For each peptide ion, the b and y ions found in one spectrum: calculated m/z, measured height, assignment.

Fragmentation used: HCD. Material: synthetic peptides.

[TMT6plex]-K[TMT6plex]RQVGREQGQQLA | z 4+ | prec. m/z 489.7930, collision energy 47
203.139 15 y2
248.515 4 b2(3+)
294.218 7 b1(2+)
343.231 5 b5(3+)
372.268 16 b2(2+)
395.264 15 b6(3+)
436.298 6 b3(2+)
438.279 37 b7(3+)
480.965 33 b8(3+)
485.832 6 b4(2+)
499.972 87 b9(3+)
514.342 13 b5(2+)
542.658 100 b10(3+)
585.344 17 b11(3+)
587.428 7 b1
592.393 5 b6(2+)
656.914 26 b7(2+)
720.944 29 b8(2+)
749.454 24 b9(2+)
813.484 12 b10(2+)

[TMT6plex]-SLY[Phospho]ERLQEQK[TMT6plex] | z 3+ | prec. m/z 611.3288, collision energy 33
317.202 39 b1
376.276 74 y1
381.221 11 y4(2+)
430.286 25 b2
479.733 79 b5(2+)
504.334 100 y2
515.814 80 y6(2+)
536.276 30 b6(2+)
600.305 62 b7(2+)
633.377 82 y3
664.826 65 b8(2+)
701.850 26 y8(2+)
728.855 27 b9(2+)
758.392 39 y9(2+)
761.435 52 y4
874.520 28 y5

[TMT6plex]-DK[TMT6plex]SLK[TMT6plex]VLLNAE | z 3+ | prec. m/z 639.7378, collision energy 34
148.060 72 y1
219.098 78 y2
333.140 22 y3
345.197 72 b1
351.731 28 b2(2+)
395.247 28 b3(2+)
446.225 6 y4
451.789 28 b4(2+)
630.418 94 b5(2+)
679.952 83 b6(2+)
736.494 100 b7(2+)
787.008 22 y10(2+)
793.036 50 b8(2+)
850.058 56 b9(2+)
885.576 6 b10(2+)

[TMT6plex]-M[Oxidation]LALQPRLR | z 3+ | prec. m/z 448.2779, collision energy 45
175.119 100 y1
271.182 38 y4(2+)
288.203 28 y2
335.211 9 y5(2+)
377.206 35 b1
391.753 14 y6(2+)
427.272 55 y7(2+)
444.304 2 y3
483.814 22 y8(2+)
490.290 31 b2
528.315 2 b7(2+)
541.357 37 y4
561.327 17 b3
669.415 11 y5
674.411 2 b4
782.500 11 y6
853.537 11 y7
966.621 5 y8

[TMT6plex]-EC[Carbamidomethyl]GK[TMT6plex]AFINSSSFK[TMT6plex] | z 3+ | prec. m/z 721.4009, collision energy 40
359.213 81 b1
376.276 100 y1
467.265 30 b4(2+)
502.784 58 b5(2+)
519.243 18 b2
523.344 39 y2
576.318 80 b6(2+)
610.376 39 y3
632.860 23 b7(2+)
689.881 50 b8(2+)
697.408 37 y4
733.397 16 b9(2+)
776.913 11 b10(2+)
784.440 42 y5
820.429 17 b11(2+)
822.480 11 y11(2+)
893.964 6 b12(2+)
898.483 58 y6
902.495 15 y12(2+)
933.523 14 b4
1004.560 71 b5
1011.567 29 y7
1151.628 18 b6
1158.636 19 y8
1229.673 16 y9
1264.712 8 b7
1378.755 5 b8

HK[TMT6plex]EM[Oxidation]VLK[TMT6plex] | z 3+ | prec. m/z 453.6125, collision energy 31
245.184 4 y2(2+)
248.166 63 b2(2+)
312.687 66 b3(2+)
376.276 99 y1
386.205 45 b4(2+)
435.739 27 b5(2+)
489.360 100 y2
492.281 10 b6(2+)
495.324 15 b2
588.428 53 y3
611.386 40 y6(2+)
735.464 6 y4
864.506 15 y5